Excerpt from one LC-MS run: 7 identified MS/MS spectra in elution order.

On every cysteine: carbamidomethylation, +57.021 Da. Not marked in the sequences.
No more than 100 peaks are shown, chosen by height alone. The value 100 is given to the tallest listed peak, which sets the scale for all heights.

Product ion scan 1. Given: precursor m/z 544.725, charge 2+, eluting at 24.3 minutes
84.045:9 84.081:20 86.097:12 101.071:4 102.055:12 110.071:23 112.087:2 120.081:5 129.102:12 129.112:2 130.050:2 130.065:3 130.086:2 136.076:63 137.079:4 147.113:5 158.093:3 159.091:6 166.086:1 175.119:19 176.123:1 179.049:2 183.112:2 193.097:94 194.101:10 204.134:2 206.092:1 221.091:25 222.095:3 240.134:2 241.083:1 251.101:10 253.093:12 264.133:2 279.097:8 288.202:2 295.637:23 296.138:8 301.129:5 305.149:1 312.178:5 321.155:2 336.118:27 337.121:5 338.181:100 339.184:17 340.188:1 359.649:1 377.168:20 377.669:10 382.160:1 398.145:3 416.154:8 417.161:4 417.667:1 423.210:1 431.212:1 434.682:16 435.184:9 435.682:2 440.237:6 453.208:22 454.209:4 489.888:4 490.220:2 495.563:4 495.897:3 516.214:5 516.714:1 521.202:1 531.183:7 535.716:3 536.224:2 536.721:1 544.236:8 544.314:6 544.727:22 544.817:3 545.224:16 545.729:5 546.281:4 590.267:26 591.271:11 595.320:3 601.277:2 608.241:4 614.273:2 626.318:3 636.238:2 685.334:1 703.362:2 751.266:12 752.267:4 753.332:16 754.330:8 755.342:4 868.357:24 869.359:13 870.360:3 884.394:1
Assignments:
* 175.12 = y1
* 338.18 = y2
* 453.21 = y3
* 590.27 = y4
* 295.64 = y4++
* 753.33 = y5
* 377.17 = y5++
* 868.36 = y6
* 434.68 = y6++
* 516.21 = y7++
* 221.09 = b2
* 336.12 = b3
* 636.24 = b5
* 751.27 = b6
* 158.09 = y1-NH3
* 321.16 = y2-NH3
* 193.10 = a2
* 608.24 = a5
* 535.72 = parent-H2O++
* 544.73 = parent++
* 251.10 = int YD-CO
* 253.09 = int HN[+0.9840]
* 279.10 = int YD
* 301.13 = int YH
* 416.15 = int DYH
* 531.18 = int DYHN[+0.9840]
* 110.07 = imm(H)
* 112.09 = imm(R-NH3)
* 129.11 = imm(R)
* 136.08 = imm(Y)
* 137.08 = imm(Y) 13C
* 176.12 = y1 13C
* 194.10 = a2 13C
* 222.10 = b2 13C
* 296.14 = y4++ 13C
* 337.12 = b3 13C
* 339.18 = y2 13C
* 340.19 = y2 13C2
* 377.67 = y5++ 13C
* 417.16 = int DYH 13C
* 435.18 = y6++ 13C
* 435.68 = y6++ 13C2
* 454.21 = y3 13C
* 516.71 = y7++ 13C
* 545.22 = parent++ 13C
* 545.73 = parent++ 13C2
* 591.27 = y4 13C
* 752.27 = b6 13C
* 754.33 = y5 13C
* 869.36 = y6 13C
* 870.36 = y6 13C2
Call: GYDYHN[+0.9840]YR (high, 99%)
PTMs: deamidation on N6 | Calculated monoisotopic mass: 1087.4359 Da | Cleavages seen: 7 of 7 | Source protein: Heterogeneous nuclear ribonucleoprotein Q (SYNCRIP, O60506) | Location: 471-478 | Organism: Homo sapiens | Observed mass: 1087.435 Da

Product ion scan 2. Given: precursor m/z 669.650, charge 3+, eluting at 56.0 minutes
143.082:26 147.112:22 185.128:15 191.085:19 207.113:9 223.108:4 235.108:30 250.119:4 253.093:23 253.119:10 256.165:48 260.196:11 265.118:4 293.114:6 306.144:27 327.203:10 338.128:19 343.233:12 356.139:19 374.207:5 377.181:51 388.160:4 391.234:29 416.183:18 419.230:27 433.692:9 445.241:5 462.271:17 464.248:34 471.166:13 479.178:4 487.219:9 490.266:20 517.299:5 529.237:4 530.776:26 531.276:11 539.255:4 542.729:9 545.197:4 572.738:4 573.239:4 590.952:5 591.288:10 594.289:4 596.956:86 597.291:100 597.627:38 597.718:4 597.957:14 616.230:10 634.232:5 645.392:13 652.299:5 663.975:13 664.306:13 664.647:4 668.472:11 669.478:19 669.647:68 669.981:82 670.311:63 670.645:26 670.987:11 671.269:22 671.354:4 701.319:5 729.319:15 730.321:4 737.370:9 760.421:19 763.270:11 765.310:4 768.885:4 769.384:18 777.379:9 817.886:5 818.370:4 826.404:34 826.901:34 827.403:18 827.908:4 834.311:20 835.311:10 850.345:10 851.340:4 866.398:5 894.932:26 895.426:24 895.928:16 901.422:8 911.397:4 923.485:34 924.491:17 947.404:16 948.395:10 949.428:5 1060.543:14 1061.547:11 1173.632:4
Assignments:
* 147.11 = y1
* 260.20 = y2
* 517.30 = y4
* 645.39 = y5
* 760.42 = y6
* 923.49 = y7
* 1060.54 = y8
* 530.78 = y8++
* 1173.63 = y9
* 768.89 = y12++
* 826.40 = y13++
* 894.93 = y14++
* 596.96 = y14+++
* 356.14 = b3
* 471.17 = b4
* 634.23 = b5
* 763.27 = b6
* 834.31 = b7
* 947.40 = b8
* 542.73 = b9++
* 817.89 = y13-NH3++
* 338.13 = b3-H2O
* 191.09 = a2
* 663.98 = parent-NH3+++
* 669.65 = parent+++
* 479.18 = int DYEA
* 529.24 = int LHYD
* 545.20 = int HDYE
* 531.28 = y8++ 13C
* 597.29 = y14+++ 13C
* 597.63 = y14+++ 13C2
* 597.96 = y14+++ 13C3
* 664.31 = parent-NH3+++ 13C
* 664.65 = parent-NH3+++ 13C2
* 669.98 = parent+++ 13C
* 670.31 = parent+++ 13C2
* 670.65 = parent+++ 13C3
* 826.90 = y13++ 13C
* 827.40 = y13++ 13C2
* 827.91 = y13++ 13C3
* 835.31 = b7 13C
* 895.43 = y14++ 13C
* 895.93 = y14++ 13C2
* 924.49 = y7 13C
* 1061.55 = y8 13C
Call: SMHDYEALHYDKEQLK (high, 99%)
PTMs: none | Calculated monoisotopic mass: 2005.9204 Da | Cleavages seen: 13 of 15 | Source protein: Diacylglycerol kinase zeta (DGKZ, Q13574) | Location: 652-667 | Organism: Homo sapiens | Observed mass: 2005.928 Da

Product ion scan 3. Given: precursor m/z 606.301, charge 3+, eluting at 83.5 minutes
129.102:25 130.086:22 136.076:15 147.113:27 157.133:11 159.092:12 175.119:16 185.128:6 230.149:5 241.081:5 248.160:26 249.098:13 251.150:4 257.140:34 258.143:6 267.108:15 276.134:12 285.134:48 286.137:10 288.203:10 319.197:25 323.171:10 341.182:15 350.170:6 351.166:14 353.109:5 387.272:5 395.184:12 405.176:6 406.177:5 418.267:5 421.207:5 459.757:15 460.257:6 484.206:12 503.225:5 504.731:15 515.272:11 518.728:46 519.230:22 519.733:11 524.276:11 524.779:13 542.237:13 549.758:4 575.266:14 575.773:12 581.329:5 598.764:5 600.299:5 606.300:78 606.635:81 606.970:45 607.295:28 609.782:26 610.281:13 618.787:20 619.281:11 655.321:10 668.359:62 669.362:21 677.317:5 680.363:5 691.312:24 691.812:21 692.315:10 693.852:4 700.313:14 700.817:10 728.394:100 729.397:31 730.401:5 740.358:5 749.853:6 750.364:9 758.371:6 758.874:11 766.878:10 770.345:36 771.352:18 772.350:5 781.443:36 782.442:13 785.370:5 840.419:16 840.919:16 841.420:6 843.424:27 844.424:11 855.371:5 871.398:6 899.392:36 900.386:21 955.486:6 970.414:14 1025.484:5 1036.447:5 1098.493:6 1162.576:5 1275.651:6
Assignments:
* 147.11 = y1
* 248.16 = y2
* 319.20 = y3
* 418.27 = y4
* 581.33 = y5
* 668.36 = y6
* 781.44 = y7
* 459.76 = y8++
* 524.28 = y9++
* 1162.58 = y10
* 1275.65 = y11
* 766.88 = y13++
* 840.42 = y14++
* 285.13 = b2
* 542.24 = b4
* 655.32 = b5
* 770.35 = b6
* 899.39 = b7
* 1036.45 = b8
* 518.73 = b8++
* 575.27 = b9++
* 618.79 = b10++
* 700.31 = b11++
* 749.85 = b12++
* 785.37 = b13++
* 129.10 = y1-H2O
* 130.09 = y1-NH3
* 230.15 = y2-H2O
* 515.27 = y9-H2O++
* 693.85 = y12-H2O++
* 758.37 = y13-NH3++
* 395.18 = b3-H2O
* 609.78 = b10-H2O++
* 691.31 = b11-H2O++
* 257.14 = a2
* 871.40 = a7
* 600.30 = parent-H2O+++
* 606.30 = parent+++
* 249.10 = int EH-H2O
* 251.15 = int HI
* 267.11 = int EH
* 276.13 = int FQ
* 350.17 = int SYV
* 405.18 = int FQE
* 421.21 = int SYVA
* 136.08 = imm(Y)
* 258.14 = a2 13C
* 286.14 = b2 13C
* 460.26 = y8++ 13C
* 519.23 = b8++ 13C
* 519.73 = b8++ 13C2
* 524.78 = y9++ 13C
* 575.77 = b9++ 13C
* 606.64 = parent+++ 13C
* 606.97 = parent+++ 13C2
* 610.28 = b10-H2O++ 13C
* 669.36 = y6 13C
* 691.81 = b11-H2O++ 13C
* 692.32 = b11-H2O++ 13C2
* 700.82 = b11++ 13C
* 758.87 = y13-NH3++ 13C
* 771.35 = b6 13C
* 772.35 = b6 13C2
* 782.44 = y7 13C
* 840.92 = y14++ 13C
* 841.42 = y14++ 13C2
Call: HFQELDEHISYVATK (high, 99%)
PTMs: none | Calculated monoisotopic mass: 1815.8792 Da | Cleavages seen: 13 of 14 | Source protein: Exocyst complex component 5 (EXOC5, O00471) | Location: 95-109 | Organism: Homo sapiens | Observed mass: 1815.881 Da

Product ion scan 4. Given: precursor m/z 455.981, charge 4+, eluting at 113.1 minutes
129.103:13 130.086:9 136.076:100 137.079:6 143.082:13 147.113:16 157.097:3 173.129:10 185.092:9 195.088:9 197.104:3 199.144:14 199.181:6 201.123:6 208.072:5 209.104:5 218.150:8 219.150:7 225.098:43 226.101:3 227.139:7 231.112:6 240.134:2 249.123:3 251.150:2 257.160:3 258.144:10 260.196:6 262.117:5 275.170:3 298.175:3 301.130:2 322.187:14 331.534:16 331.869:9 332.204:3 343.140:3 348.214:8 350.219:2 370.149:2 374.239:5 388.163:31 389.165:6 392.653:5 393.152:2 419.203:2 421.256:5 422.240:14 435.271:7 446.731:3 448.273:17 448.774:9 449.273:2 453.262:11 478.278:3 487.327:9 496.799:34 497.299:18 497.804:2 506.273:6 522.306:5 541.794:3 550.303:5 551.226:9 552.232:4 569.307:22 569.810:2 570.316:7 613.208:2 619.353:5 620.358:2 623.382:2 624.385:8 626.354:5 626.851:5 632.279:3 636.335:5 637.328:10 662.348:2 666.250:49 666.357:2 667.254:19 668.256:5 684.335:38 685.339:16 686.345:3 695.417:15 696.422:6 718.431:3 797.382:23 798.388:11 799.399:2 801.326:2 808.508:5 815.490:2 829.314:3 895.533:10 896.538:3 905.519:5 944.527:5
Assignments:
* 147.11 = y1
* 275.17 = y2
* 374.24 = y3
* 487.33 = y4
* 624.39 = y5
* 695.42 = y6
* 348.21 = y6++
* 808.51 = y7
* 895.53 = y8
* 448.27 = y8++
* 496.80 = y9++
* 331.53 = y9+++
* 225.10 = b2
* 388.16 = b3
* 551.23 = b4
* 666.25 = b5
* 829.31 = b6
* 129.10 = y1-H2O
* 130.09 = y1-NH3
* 257.16 = y2-H2O
* 258.14 = y2-NH3
* 370.15 = b3-H2O
* 197.10 = a2
* 157.10 = int PS-CO
* 173.13 = int SI-CO
* 185.09 = int PS
* 201.12 = int SI
* 209.10 = int AH
* 251.15 = int HL
* 298.18 = int PSI
* 301.13 = int HY
* 322.19 = int IAH
* 350.22 = int HLV
* 421.26 = int AHLV
* 435.27 = int IAHL
* 478.28 = int HLVQ
* 506.27 = int PSIAH
* 619.35 = int PSIAHL
* 136.08 = imm(Y)
* 137.08 = imm(Y) 13C
* 226.10 = b2 13C
* 331.87 = y9+++ 13C
* 332.20 = y9+++ 13C2
* 389.17 = b3 13C
* 448.77 = y8++ 13C
* 449.27 = y8++ 13C2
* 497.30 = y9++ 13C
* 497.80 = y9++ 13C2
* 552.23 = b4 13C
* 620.36 = int PSIAHL 13C
* 667.25 = b5 13C
* 668.26 = b5 13C2
* 696.42 = y6 13C
* 896.54 = y8 13C
Call: SHYYDYPSIAHLVQK (high, 99%)
PTMs: none | Calculated monoisotopic mass: 1819.8893 Da | Cleavages seen: 13 of 14 | Source protein: Integrin beta-1 (ITGB1, P05556) | Location: 311-325 | Organism: Homo sapiens | Observed mass: 1819.895 Da

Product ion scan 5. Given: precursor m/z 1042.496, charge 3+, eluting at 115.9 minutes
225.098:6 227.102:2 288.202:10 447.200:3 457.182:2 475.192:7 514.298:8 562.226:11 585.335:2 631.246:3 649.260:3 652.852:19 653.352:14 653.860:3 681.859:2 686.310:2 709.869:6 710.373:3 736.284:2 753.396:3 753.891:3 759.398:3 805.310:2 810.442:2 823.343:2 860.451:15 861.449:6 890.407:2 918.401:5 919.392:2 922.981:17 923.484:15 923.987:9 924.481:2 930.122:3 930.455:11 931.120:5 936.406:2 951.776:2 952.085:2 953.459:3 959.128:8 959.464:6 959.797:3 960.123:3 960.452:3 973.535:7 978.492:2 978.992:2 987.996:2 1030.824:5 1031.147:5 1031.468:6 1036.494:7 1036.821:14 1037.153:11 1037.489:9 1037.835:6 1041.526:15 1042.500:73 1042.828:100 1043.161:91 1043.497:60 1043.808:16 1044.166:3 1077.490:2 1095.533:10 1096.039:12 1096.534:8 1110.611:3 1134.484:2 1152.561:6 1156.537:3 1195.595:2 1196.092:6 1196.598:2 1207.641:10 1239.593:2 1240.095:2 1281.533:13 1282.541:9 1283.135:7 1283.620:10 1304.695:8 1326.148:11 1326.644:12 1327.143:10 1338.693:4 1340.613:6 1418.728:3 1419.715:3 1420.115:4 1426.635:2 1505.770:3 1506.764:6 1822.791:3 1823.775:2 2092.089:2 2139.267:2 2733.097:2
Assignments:
* 288.20 = y2
* 514.30 = y4
* 585.34 = y5
* 759.40 = y7
* 860.45 = y8
* 973.54 = y9
* 1207.64 = y11
* 1304.70 = y12
* 652.85 = y12++
* 1418.73 = y14
* 709.87 = y14++
* 1505.77 = y15
* 753.40 = y15++
* 922.98 = y18++
* 1095.53 = y21++
* 1195.60 = y23++
* 1326.15 = y26++
* 930.12 = y27+++
* 959.13 = y28+++
* 475.19 = b4
* 562.23 = b5
* 649.26 = b6
* 736.28 = b7
* 936.41 = b9
* 1281.53 = b12
* 978.49 = y19-H2O++
* 457.18 = b4-H2O
* 631.25 = b6-H2O
* 805.31 = b8-H2O
* 918.40 = b9-H2O
* 1134.48 = b11-H2O
* 447.20 = a4
* 1036.49 = parent-H2O+++
* 1042.50 = parent+++
* 225.10 = int SH
* 227.10 = int EP
* 653.35 = y12++ 13C
* 710.37 = y14++ 13C
* 753.89 = y15++ 13C
* 861.45 = y8 13C
* 923.48 = y18++ 13C
* 923.99 = y18++ 13C2
* 924.48 = y18++ 13C3
* 959.46 = y28+++ 13C
* 959.80 = y28+++ 13C2
* 960.12 = y28+++ 13C3
* 978.99 = y19-H2O++ 13C
* 1036.82 = parent-H2O+++ 13C
* 1037.15 = parent-H2O+++ 13C2
* 1037.49 = parent-H2O+++ 13C3
* 1042.83 = parent+++ 13C
* 1043.16 = parent+++ 13C2
* 1043.50 = parent+++ 13C3
* 1096.04 = y21++ 13C
* 1096.53 = y21++ 13C2
* 1196.09 = y23++ 13C
* 1196.60 = y23++ 13C2
* 1282.54 = b12 13C
* 1326.64 = y26++ 13C
* 1327.14 = y26++ 13C2
Call: SYSHSSSSLSEEPELSGGPPHITSSAPELR (high, 99%)
PTMs: none | Calculated monoisotopic mass: 3124.4585 Da | Cleavages seen: 18 of 29 | Source protein: Extended synaptotagmin-1 (ESYT1, Q9BSJ8) | Location: 926-955 | Organism: Homo sapiens | Observed mass: 3124.466 Da

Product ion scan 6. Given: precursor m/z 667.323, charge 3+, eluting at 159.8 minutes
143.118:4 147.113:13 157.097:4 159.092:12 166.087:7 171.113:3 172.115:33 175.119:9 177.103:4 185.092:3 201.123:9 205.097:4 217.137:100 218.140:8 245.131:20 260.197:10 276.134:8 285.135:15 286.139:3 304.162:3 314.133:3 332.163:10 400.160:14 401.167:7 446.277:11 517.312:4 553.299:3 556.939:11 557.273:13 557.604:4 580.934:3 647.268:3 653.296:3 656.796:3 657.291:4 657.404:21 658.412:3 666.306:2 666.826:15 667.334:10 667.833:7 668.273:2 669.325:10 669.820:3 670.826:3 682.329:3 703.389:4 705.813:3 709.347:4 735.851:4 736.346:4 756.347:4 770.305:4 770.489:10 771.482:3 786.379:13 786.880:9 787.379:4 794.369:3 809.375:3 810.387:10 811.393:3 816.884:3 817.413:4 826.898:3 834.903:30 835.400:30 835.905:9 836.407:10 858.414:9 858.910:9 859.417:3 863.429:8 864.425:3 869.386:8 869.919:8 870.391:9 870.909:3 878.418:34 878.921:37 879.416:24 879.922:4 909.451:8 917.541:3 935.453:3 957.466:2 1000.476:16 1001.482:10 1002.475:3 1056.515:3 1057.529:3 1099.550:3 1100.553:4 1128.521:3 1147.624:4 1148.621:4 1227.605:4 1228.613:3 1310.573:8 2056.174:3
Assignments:
* 147.11 = y1
* 260.20 = y2
* 446.28 = y3
* 517.31 = y4
* 703.39 = y5
* 863.43 = y6
* 1099.55 = y8
* 1227.61 = y9
* 735.85 = y11++
* 786.38 = y12++
* 834.90 = y13++
* 556.94 = y13+++
* 878.42 = y14++
* 245.13 = b2
* 332.16 = b3
* 1000.48 = b9
* 217.14 = a2
* 157.10 = int SP-CO
* 185.09 = int SP
* 201.12 = int IS
* 286.14 = int SPT
* 314.13 = int PTD
* 401.17 = int SPTD
* 159.09 = imm(W)
* 218.14 = a2 13C
* 557.27 = y13+++ 13C
* 557.60 = y13+++ 13C2
* 736.35 = y11++ 13C
* 786.88 = y12++ 13C
* 787.38 = y12++ 13C2
* 835.40 = y13++ 13C
* 835.91 = y13++ 13C2
* 836.41 = y13++ 13C3
* 864.43 = y6 13C
* 878.92 = y14++ 13C
* 879.42 = y14++ 13C2
* 879.92 = y14++ 13C3
* 1001.48 = b9 13C
* 1228.61 = y9 13C
Call: MISPTDQQVHCWAWLK (high, 99%)
PTMs: only the fixed ones | Calculated monoisotopic mass: 1998.9444 Da | Cleavages seen: 13 of 15 | Source protein: Pyruvate dehydrogenase phosphatase regulatory subunit, mitochondrial (PDPR, Q8NCN5) | Location: 588-603 | Organism: Homo sapiens | Observed mass: 1998.947 Da

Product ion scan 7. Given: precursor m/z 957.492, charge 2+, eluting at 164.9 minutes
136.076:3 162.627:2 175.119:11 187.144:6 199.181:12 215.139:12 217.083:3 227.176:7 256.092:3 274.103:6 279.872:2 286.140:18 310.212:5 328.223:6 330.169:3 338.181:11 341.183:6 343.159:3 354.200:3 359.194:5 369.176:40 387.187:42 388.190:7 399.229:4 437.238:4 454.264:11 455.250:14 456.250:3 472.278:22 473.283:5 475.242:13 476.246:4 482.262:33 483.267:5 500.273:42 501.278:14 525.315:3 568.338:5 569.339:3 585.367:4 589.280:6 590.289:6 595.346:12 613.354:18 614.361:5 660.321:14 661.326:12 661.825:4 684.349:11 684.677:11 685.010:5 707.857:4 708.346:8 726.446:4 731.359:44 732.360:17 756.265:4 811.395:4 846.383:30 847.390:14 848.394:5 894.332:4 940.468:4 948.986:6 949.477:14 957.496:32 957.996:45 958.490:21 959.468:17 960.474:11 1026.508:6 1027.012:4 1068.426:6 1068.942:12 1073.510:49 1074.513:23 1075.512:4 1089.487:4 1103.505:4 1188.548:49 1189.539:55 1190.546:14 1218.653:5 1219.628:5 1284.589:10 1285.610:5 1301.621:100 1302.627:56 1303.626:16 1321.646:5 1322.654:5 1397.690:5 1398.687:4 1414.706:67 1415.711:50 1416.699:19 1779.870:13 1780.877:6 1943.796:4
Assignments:
* 175.12 = y1
* 338.18 = y2
* 475.24 = y3
* 589.28 = y4
* 660.32 = y5
* 731.36 = y6
* 846.38 = y7
* 959.47 = y8
* 1073.51 = y9
* 1188.55 = y10
* 1301.62 = y11
* 1414.71 = y12
* 707.86 = y12++
* 286.14 = b3
* 387.19 = b4
* 500.27 = b5
* 613.35 = b6
* 726.45 = b7
* 1284.59 = y11-NH3
* 1397.69 = y12-NH3
* 369.18 = b4-H2O
* 482.26 = b5-H2O
* 595.35 = b6-H2O
* 359.19 = a4
* 472.28 = a5
* 187.14 = int TI-CO
* 199.18 = int II-CO
* 215.14 = int TI
* 217.08 = int DT
* 227.18 = int II
* 256.09 = int GDT-H2O
* 274.10 = int GDT
* 310.21 = int TII-H2O
* 328.22 = int TII
* 343.16 = int LDN
* 136.08 = imm(Y)
* 388.19 = b4 13C
* 473.28 = a5 13C
* 476.25 = y3 13C
* 483.27 = b5-H2O 13C
* 501.28 = b5 13C
* 614.36 = b6 13C
* 661.33 = y5 13C
* 732.36 = y6 13C
* 847.39 = y7 13C
* 848.39 = y7 13C2
* 960.47 = y8 13C
* 1074.51 = y9 13C
* 1075.51 = y9 13C2
* 1302.63 = y11 13C
* 1303.63 = y11 13C2
* 1398.69 = y12-NH3 13C
* 1415.71 = y12 13C
Call: LGDTIILDNLDAANHYR (high, 99%)
PTMs: none | Calculated monoisotopic mass: 1912.9643 Da | Cleavages seen: 14 of 16 | Source protein: Structural maintenance of chromosomes flexible hinge domain-containing protein 1 (SMCHD1, A6NHR9) | Location: 1831-1847 | Organism: Homo sapiens | Observed mass: 1912.969 Da

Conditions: The sample material stems from Homo sapiens. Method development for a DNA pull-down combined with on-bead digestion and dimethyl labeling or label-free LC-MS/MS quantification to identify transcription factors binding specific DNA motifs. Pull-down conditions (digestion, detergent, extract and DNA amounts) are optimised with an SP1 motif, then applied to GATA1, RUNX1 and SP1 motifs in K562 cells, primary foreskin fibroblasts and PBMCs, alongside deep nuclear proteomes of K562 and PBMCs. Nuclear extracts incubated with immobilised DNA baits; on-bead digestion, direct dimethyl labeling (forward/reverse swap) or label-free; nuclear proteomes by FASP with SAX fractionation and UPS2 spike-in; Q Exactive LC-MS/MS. Sample conditions: material: peripheral blood mononuclear cell nuclear extract; treatment: none (nuclear proteome); extract: nuclear extract, FASP digest; method: label-free, SAX fractionation; fraction: SAX pH 5. Fragmentation: HCD.